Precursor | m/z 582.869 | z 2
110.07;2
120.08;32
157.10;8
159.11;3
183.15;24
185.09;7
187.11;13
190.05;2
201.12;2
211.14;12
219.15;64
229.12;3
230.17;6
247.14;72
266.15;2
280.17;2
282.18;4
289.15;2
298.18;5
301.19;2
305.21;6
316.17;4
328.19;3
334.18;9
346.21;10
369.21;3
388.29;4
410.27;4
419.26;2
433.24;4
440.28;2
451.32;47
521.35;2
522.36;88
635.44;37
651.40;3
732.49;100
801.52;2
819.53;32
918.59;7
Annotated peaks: {"451.32": "y1 +K(tmtpro)", "522.36": "y2 +A", "635.44": "y3 +L", "732.49": "y4 +P", "819.53": "y5 +S", "410.27": "y5^2", "918.59": "y6 +V", "247.14": "b2 +VF", "346.21": "b3 +V", "433.24": "b4 +S", "801.52": "y5-H2O", "219.15": "a2", "157.10": "internal SP-CO", "159.11": "internal VS-CO", "183.15": "internal PL-CO", "185.09": "internal SP", "187.11": "internal VS", "211.14": "internal PL", "280.17": "internal SPL-H2O", "282.18": "internal PLA", "298.18": "internal SPL", "316.17": "internal FVS-H2O", "334.18": "internal FVS", "369.21": "internal SPLA", "120.08": "immonium F", "305.21": "intact tag"}
Top candidate: VFVSPLAK(tmtpro)
Confidence in the match: near certain, 99%
PTMs: a TMTpro tag on K8; Formula: C50[13C]7H94N10[15N]2O13; Theoretical neutral mass: 1163.7239 Da; Cleavages seen: 6 of 7; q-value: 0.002; Precursor neutral mass: 1163.723 Da

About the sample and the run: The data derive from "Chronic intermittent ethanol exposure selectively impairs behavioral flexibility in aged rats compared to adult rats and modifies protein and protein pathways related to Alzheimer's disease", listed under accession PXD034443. The specimen is from Rattus norvegicus. Proteins were subjected to digestion with trypsin. Recorded on Q Exactive HF.